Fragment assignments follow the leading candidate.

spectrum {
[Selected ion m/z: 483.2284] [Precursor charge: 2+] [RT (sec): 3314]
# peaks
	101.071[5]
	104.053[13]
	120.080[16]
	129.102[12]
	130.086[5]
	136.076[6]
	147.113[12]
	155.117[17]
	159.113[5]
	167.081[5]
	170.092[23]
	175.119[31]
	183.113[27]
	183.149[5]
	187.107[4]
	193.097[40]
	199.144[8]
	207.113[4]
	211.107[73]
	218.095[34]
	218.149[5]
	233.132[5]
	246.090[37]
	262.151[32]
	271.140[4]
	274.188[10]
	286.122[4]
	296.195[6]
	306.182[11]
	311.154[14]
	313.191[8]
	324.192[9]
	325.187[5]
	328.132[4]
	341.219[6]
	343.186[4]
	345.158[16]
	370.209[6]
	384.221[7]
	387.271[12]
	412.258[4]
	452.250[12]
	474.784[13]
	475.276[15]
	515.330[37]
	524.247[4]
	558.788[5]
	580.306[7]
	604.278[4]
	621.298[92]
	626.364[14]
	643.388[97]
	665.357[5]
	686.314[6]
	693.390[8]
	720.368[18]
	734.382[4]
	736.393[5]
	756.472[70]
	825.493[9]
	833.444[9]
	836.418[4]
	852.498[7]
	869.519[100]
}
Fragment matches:
621.298 → y5
246.090 → b2
218.095 → a2
262.151 → y2
175.119 → y1
720.368 → y6
120.080 → imm F
345.158 → b3
311.154 → y5^2+
104.053 → imm M
604.278 → y5-NH3
524.247 → y4
328.132 → b3-NH3
Proposed peptides: {"NMVPFDSR": "99%"}
PTMs: none
Molecular formula: C41H64N12O13S
Theoretical neutral mass: 964.4437 Da
Precursor error: -1.5 ppm
Intensity explained: 29%
Precursor neutral mass: 964.442 Da
Residues whose order the peaks leave open: N1-M2, F5-D6

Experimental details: The sample was digested using trypsin. The fragmentation method was HCD, and the measurements were made on Orbitrap Exploris 480.